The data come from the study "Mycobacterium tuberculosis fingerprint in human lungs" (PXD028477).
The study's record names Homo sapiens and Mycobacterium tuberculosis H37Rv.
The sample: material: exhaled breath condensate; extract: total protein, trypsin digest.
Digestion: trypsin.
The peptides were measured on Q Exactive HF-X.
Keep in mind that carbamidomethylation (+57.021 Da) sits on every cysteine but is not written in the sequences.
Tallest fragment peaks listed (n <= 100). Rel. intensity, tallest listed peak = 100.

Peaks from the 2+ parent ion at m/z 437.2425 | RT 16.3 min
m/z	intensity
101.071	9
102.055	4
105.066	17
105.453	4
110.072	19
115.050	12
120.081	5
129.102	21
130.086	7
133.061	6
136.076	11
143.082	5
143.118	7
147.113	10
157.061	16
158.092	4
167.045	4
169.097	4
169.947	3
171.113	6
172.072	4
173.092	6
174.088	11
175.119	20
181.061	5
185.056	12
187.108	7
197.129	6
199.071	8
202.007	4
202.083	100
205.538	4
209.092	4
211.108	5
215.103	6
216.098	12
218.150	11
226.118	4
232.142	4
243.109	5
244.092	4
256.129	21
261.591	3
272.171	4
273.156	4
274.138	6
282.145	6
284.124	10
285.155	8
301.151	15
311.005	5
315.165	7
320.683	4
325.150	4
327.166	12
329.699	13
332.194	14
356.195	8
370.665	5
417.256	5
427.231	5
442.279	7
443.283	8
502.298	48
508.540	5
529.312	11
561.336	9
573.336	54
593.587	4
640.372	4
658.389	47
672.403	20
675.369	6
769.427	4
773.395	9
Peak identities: 147.113 [y1]; 218.150 [y2]; 332.194 [y3]; 502.298 [y5]; 573.336 [y6]; 672.403 [y7]; 202.083 [b2]; 301.151 [b3]; 129.102 [y1-H2O]; 130.086 [y1-NH3]; 315.165 [y3-NH3]; 769.427 [y8-NH3]; 185.056 [b2-NH3]; 284.124 [b3-NH3]; 174.088 [a2]; 273.156 [a3]; 143.118 [VA-CO internal]; 171.113 [VA internal]; 285.155 [NVA internal]; 356.195 [AGLN internal]
Sequences that fit:
#1 SNVAGLNAK - high, 99%
Elemental formula: C36H64N12O13
Protein: Transcription termination/antitermination protein NusA (nusA, P9WIV3)
Position in protein: 224-232
Order taken from the database: S1-N2, G5-L6